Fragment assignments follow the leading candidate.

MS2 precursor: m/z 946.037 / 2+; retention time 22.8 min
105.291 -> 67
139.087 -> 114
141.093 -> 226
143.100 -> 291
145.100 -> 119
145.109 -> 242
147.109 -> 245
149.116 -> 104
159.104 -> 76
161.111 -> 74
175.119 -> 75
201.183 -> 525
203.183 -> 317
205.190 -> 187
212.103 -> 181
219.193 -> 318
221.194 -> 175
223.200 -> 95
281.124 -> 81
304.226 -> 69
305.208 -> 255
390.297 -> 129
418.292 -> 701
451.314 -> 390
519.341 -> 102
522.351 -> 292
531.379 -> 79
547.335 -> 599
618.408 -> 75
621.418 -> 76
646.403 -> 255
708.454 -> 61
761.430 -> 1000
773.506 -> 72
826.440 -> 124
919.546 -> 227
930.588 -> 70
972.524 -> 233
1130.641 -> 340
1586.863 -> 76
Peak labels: y1 (451.314), y2 (522.351), y3 (621.418), y4 (708.454), b1 (418.292), b2 (547.335), a1 (390.297), a2 (519.341), whole tag (305.208)
Ranked matches:
#1 (+304.21)-IESGYETVSVAK(+304.21)	confident, 99%
Formula: C70[13C]14H139N19[15N]2O27
Bond coverage: 6 of 11
Protein match: DUF1517 domain-containing protein (MAE_45330, B0JTQ2)
Residues: 117-128
Organism: Microcystis aeruginosa
Neutral mass: 1890.059 Da
Peptide ends: one end was not made by the enzyme
Stretches of unproven order: S3-V8

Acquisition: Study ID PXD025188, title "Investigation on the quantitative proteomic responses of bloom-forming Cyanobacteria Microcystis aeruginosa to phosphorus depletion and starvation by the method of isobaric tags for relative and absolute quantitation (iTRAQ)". organism=Microcystis aeruginosa. The study asks how phosphorus limitation changes the proteome of the bloom-forming cyanobacterium Microcystis aeruginosa FACHB-905 and its microcystin production. Cultures were grown for 7 days at 5.4, 0.054 or 0 mg/L phosphorus, and biological replicates were combined in one 8-plex iTRAQ experiment. The runs are the 15 SCX fractions of that single labelled mixture. Cells ground in liquid nitrogen, TCA/acetone precipitation, SDT lysis, FASP trypsin digestion, 8-plex iTRAQ labelling, pooled, SCX fractionation into 15 fractions, C18 nanoLC-MS/MS (60 min) on Q Exactive, positive mode, top-10 HCD. The sample: strain: FACHB-905; material: cells; medium: BG-11 with varied phosphorus; time: 7 days; mixed conditions: phosphorus 5.4 mg/L (2 replicates), 0.054 mg/L (3 replicates), 0 mg/L (3 replicates); fraction: SCX fraction 6. Proteins were cut into peptides with trypsin. The peptide ions were fragmented by HCD; the mass spectrometer was Q Exactive HF.